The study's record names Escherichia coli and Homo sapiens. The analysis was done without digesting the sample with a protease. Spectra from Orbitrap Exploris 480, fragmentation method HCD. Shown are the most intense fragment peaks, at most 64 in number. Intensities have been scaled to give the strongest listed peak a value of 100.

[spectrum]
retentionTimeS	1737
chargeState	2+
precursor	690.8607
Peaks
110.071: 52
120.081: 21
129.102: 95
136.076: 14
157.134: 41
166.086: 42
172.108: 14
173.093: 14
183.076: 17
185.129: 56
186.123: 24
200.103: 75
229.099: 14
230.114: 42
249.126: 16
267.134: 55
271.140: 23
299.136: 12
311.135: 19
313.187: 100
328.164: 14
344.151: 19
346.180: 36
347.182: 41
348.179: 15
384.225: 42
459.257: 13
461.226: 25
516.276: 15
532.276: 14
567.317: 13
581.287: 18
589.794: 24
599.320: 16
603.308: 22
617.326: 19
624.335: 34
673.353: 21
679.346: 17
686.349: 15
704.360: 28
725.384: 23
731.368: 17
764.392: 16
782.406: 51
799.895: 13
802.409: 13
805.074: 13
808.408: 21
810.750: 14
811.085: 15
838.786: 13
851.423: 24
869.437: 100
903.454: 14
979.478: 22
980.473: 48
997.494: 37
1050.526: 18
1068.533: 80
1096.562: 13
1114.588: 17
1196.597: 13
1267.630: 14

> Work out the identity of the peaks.
166.086 [y1], 267.134 [y2], 567.317 [y5], 624.335 [y6], 725.384 [y7], 782.406 [y8], 869.437 [y9], 997.494 [y10], 1068.533 [y11], 1196.597 [y12], 1267.630 [y13], 185.129 [b2], 313.187 [b3], 384.225 [b4], 599.320 [b6], 1114.588 [b12], 249.126 [y2-H2O], 764.392 [y8-H2O], 851.423 [y9-H2O], 979.478 [y10-H2O], 980.473 [y10-NH3], 1050.526 [y11-H2O], 589.794 [y12-H2O^2+], 157.134 [a2], 172.108 [int. AQ-CO], 173.093 [int. TA], 186.123 [int. GK], 200.103 [int. AQ], 271.140 [int. AQA], 328.164 [int. QAQ], 120.081 [Imm-F]

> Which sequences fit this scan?
IAQAQSGTGKTATF
Estimated confidence: very strong

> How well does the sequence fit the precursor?
Error in ppm: +1.7 (calculated m/z 690.8595).

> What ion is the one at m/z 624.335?
The annotation at m/z 624.335 is y6, which stands for the last 6 residues (GKTATF), charge 1+.